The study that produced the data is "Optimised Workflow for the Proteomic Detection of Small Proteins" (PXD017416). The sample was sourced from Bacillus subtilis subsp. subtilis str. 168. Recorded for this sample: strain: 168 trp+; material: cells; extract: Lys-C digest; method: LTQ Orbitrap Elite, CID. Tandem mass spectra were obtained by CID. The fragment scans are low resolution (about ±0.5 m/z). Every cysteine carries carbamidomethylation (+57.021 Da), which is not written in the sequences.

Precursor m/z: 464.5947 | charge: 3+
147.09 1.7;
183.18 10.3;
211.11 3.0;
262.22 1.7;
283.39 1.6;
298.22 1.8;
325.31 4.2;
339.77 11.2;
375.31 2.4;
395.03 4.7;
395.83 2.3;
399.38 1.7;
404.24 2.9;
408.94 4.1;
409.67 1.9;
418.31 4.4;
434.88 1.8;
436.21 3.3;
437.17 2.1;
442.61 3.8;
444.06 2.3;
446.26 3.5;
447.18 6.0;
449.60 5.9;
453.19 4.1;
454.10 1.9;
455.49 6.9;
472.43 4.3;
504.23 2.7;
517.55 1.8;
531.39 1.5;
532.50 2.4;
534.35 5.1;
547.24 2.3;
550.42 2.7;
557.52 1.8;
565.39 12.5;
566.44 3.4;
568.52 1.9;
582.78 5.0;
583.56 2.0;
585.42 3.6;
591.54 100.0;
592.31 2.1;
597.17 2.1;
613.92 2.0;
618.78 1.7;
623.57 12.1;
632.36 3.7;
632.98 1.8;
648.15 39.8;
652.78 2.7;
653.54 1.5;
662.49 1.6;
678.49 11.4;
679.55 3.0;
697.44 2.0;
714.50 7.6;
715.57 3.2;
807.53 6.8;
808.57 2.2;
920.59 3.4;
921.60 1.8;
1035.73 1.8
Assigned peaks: y(3) (418.31); y(4) (565.39); y(5) (678.49); y(5)^2+ (339.77); y(6) (807.53); y(6)^2+ (404.24); y(7) (920.59); y(8)^2+ (534.35); y(9)^2+ (591.54); y(10)^2+ (648.15); b(3) (325.31); b(4) (472.43); b(5) (585.42); b(6) (714.50); b(10)^2+ (623.57); b(6)-NH3 (697.44); a(2) (183.18); y(4) 13C (566.44); y(5) 13C (679.55); b(6) 13C (715.57); y(6) 13C (808.57); y(7) 13C (921.60)
Peptide matches:
1) PINFLELFRDK | very strong
Chemical formula: C66H102N16O17
Calculated mass: 1390.7609 Da
Precursor error: +1.0 ppm
Explained intensity: 69%
Backbone bonds with an ion: 9 of 10
Measured neutral mass: 1390.762 Da
Specificity: one end was not made by the enzyme
Stretches of unproven order: R9-D10